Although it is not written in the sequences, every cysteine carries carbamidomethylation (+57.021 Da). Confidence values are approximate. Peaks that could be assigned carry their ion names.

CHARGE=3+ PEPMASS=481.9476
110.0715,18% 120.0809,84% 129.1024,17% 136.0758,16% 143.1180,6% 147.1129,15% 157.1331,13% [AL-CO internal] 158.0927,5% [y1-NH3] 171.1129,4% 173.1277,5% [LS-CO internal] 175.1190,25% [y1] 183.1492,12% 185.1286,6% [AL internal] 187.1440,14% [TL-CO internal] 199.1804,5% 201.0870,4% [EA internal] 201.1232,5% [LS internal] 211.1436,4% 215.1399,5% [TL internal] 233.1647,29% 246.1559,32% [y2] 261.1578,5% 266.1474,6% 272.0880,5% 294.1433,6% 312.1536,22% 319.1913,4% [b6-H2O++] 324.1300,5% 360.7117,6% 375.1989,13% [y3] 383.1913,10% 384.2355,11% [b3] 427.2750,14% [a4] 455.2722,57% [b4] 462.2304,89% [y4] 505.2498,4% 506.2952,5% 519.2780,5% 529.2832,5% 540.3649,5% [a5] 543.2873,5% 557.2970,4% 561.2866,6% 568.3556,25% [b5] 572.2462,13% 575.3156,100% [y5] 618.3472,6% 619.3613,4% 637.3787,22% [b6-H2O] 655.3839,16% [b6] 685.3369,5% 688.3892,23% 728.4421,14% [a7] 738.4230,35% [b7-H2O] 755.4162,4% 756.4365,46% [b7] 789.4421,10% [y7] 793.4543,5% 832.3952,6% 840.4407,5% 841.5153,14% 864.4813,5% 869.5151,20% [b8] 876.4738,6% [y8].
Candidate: RLNALSTLLSEAR
Confidence: 99%
Modifications: none; Intensity explained: 60%; Cleavages seen: 10 of 12; Protein: Uncharacterized protein (SMACR_00091, A0A8S8ZTL8); Residues: 144-156; Order not fixed by the main ion series: R1-N3

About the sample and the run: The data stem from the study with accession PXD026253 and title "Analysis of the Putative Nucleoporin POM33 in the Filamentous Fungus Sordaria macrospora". This sample is of Sordaria macrospora origin. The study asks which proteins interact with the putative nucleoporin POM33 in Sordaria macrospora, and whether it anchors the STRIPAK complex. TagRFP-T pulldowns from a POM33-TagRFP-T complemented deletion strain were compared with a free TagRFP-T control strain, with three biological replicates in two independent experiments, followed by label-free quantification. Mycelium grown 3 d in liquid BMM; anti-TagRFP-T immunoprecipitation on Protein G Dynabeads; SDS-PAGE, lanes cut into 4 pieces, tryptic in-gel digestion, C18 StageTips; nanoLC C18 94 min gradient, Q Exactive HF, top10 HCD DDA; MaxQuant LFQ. The sample: material: mycelium; medium: biomalt maize medium (BMM), liquid; time: 3 days growth; extract: anti-TagRFP-T pulldown, in-gel tryptic digest. Digested with trypsin. MS used: Q Exactive HF. Charge deconvolution was applied to those fragments whose charge was readable.